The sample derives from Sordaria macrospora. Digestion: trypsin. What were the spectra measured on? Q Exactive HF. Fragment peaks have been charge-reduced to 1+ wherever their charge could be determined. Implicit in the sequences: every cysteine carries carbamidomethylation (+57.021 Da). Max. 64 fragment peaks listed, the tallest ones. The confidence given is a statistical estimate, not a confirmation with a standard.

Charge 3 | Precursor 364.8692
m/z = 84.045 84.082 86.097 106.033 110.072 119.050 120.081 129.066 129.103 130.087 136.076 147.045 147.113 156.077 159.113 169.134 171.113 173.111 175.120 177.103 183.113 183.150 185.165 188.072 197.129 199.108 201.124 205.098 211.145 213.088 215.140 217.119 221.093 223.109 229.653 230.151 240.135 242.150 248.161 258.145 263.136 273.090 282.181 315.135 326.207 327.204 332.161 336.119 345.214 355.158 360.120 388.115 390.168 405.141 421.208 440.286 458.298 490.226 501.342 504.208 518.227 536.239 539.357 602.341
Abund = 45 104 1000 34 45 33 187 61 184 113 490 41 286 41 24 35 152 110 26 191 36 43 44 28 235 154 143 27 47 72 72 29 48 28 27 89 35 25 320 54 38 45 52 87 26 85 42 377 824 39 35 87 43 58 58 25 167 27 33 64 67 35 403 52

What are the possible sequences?
YGDLSVLPTK
Posterior probability: 0.99
Not ruled out: none

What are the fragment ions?
86.097: imm L/I, 345.214: y3, 136.076: imm Y, 539.357: y5-H2O, 336.119: b3, 248.161: y2, 147.113: y1, 129.103: y1-H2O, 458.298: y4, 199.108: PT internal, 171.113: PT-CO internal, 201.124: LS internal, 130.087: y1-NH3, 173.111: y3++, 84.082: imm K-NH3, 230.151: y2-H2O, 327.204: y3-H2O, 518.227: b5-H2O, 221.093: b2, 211.145: LP internal, 183.150: LP-CO internal, 183.113: LS-H2O internal, 536.239: b5, 229.653: y4++, 440.286: y4-H2O

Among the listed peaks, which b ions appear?
b2, b3 and b5.

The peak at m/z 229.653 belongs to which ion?
The ion at m/z 229.653 is y4++, corresponding to the last 4 residues (LPTK), charge 2+.

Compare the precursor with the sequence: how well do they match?
The calculated m/z comes out at 364.8694, for an error of -0.5 ppm.